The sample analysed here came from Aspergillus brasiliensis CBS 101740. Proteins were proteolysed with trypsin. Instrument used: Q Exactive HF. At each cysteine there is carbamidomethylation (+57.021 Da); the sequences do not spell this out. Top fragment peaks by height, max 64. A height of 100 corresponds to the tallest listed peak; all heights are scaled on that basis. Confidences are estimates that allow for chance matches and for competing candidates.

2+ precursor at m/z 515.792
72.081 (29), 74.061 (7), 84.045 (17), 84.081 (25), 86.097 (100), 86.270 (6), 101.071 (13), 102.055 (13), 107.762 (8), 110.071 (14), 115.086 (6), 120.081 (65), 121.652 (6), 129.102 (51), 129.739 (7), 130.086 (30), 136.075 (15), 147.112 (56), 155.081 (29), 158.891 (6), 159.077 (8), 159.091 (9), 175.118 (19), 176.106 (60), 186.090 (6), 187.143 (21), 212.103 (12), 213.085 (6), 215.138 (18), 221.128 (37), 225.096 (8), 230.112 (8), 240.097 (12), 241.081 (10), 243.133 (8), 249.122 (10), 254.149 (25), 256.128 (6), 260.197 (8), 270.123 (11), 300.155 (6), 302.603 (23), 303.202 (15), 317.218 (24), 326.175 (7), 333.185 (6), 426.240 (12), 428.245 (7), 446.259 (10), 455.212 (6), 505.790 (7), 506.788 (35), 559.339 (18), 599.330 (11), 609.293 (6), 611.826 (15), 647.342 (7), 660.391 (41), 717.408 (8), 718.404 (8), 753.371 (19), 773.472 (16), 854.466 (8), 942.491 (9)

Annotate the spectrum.
- imm. T, 74.061
- imm. E-H2O, 84.045
- imm. K-NH3, 84.081
- imm. L/I, 86.097
- a1, 101.071
- imm. E, 102.055
- y1-H2O, 129.102
- y1-NH3, 130.086
- y1, 147.112
- a2, 230.112
- b2-H2O, 240.097
- b2-NH3, 241.081
- y2, 260.197
- LEG internal, 300.155
- y3, 317.218
- y4-H2O, 428.245
- y4, 446.259
- b4-NH3, 455.212
- precursor-H2O 2+, 506.788
- y5, 559.339
- y6, 660.391
- b7-H2O, 753.371
- y7, 773.472

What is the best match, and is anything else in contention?
QELTLEGIK
How sure: 99%